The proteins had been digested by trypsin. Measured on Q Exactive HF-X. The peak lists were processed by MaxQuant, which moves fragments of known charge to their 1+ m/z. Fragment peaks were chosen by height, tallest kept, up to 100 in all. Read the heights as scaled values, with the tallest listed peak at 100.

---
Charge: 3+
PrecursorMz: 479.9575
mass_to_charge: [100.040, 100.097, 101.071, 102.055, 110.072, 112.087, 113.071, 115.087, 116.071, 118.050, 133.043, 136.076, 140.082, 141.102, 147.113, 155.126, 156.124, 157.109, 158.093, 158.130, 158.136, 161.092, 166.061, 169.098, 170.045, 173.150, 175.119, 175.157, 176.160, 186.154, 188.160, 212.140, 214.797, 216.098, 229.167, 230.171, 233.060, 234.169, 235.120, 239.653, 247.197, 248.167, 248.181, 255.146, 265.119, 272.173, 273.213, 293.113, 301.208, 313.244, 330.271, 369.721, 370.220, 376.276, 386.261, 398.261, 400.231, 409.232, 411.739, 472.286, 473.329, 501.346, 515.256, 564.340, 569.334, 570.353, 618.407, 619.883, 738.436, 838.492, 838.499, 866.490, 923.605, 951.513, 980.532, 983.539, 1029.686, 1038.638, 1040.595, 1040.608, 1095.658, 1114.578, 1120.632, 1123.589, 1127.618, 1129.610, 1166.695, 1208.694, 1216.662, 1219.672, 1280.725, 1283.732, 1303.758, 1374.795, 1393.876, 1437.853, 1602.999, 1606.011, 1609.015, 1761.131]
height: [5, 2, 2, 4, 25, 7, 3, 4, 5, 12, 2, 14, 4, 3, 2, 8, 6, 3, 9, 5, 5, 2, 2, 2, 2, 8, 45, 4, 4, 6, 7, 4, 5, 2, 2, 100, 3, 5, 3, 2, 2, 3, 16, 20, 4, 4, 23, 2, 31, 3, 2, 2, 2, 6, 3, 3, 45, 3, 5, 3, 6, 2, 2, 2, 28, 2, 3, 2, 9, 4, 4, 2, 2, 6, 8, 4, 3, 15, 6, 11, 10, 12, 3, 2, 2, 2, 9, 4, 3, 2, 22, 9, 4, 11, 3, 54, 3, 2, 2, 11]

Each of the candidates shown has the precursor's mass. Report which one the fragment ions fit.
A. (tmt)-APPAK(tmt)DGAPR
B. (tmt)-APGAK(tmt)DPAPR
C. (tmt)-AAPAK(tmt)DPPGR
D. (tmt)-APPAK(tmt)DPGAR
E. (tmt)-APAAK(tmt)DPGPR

Answer A: (tmt)-APPAK(tmt)DGAPR. Count the b and y ions that match: 13 for A, 8 for B, 3 for C, 10 for D and 7 for E.

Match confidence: 99%
Fragment ions:
230.171	whole tag
1437.853	parent
400.231	y4
175.119	y1
301.208	b1
569.334	y9^2
273.213	a1
255.146	y2-17
1038.638	b6
1040.608	y8
1095.658	b7
1166.695	b8
738.436	int PPAK(tmt)D
158.093	y1-17
112.087	imm R-17
272.173	y2
157.109	y1-18
472.286	y7^2
1120.632	y9-17
398.261	b2
515.256	y5
923.605	b5